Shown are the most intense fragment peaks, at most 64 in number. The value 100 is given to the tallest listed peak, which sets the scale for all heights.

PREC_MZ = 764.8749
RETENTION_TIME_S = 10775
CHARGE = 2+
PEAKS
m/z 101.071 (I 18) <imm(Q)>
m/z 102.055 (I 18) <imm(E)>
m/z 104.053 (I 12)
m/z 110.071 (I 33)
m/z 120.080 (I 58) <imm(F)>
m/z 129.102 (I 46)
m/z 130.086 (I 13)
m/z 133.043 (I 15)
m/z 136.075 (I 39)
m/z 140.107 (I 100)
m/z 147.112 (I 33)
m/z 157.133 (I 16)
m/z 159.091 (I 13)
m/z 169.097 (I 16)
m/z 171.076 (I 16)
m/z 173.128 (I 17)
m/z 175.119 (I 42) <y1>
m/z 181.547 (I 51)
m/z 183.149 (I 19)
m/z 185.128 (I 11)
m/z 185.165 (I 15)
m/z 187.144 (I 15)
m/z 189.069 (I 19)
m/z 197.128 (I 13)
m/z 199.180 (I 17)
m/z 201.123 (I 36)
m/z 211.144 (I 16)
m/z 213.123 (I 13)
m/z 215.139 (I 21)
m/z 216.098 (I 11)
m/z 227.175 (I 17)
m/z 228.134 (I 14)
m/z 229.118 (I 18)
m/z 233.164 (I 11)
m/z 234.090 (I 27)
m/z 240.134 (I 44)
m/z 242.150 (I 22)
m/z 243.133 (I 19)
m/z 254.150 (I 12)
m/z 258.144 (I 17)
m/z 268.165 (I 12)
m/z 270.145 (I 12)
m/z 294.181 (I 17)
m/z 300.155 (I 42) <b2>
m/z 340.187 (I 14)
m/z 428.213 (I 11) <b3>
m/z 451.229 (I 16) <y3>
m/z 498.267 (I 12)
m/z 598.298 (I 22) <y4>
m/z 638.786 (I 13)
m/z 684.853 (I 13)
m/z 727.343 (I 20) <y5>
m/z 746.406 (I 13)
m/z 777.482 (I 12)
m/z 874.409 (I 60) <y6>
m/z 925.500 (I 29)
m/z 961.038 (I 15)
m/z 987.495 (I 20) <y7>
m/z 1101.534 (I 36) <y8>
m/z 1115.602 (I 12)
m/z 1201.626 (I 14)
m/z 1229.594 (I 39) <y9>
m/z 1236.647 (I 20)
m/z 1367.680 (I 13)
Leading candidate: DK(prop)QNIFEFFER
Confidence: 90%
Formula: C71H101N17O21
Error: -0.4 ppm
Share of listed intensity explained: 28%
Cleavages seen: 8 of 10
Source protein: CCAAT/enhancer-binding protein zeta (CEBPZ, Q03701)
Position in protein: 162-172

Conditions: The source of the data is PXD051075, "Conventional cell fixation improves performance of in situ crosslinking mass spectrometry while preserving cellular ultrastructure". The study covers Escherichia coli and Homo sapiens. Protease: trypsin. The instrument in this experiment was Orbitrap Eclipse; ions were fragmented by HCD.